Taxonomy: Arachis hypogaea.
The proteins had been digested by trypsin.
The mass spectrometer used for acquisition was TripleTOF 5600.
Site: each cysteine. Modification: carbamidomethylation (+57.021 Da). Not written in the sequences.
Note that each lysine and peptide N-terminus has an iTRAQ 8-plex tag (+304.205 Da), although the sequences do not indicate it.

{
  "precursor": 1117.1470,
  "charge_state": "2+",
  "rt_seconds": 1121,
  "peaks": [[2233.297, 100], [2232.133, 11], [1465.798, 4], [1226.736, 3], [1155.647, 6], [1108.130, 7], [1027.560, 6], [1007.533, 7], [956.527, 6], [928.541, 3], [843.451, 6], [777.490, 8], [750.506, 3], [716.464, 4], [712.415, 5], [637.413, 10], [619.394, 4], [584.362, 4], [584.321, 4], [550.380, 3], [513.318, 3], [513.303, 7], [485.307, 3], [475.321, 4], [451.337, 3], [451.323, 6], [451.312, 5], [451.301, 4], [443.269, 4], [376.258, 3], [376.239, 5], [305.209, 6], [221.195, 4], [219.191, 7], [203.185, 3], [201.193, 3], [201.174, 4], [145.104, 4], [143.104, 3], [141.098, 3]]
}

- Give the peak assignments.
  {"451.323": "y1", "485.307": "a2", "513.303": "b2", "550.380": "y2", "637.413": "y3", "712.415": "b4", "750.506": "y4", "843.451": "b5", "928.541": "a6", "956.527": "b6", "1027.560": "b7", "1108.130": "precursor-H2O^2", "1155.647": "b8", "1465.798": "b11-H2O", "2233.297": "precursor"}

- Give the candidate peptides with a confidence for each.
  AHAQMLAQQSLISVK, 99%

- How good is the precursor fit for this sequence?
  m/z (calc) = 1117.1510; error = -3.6 ppm.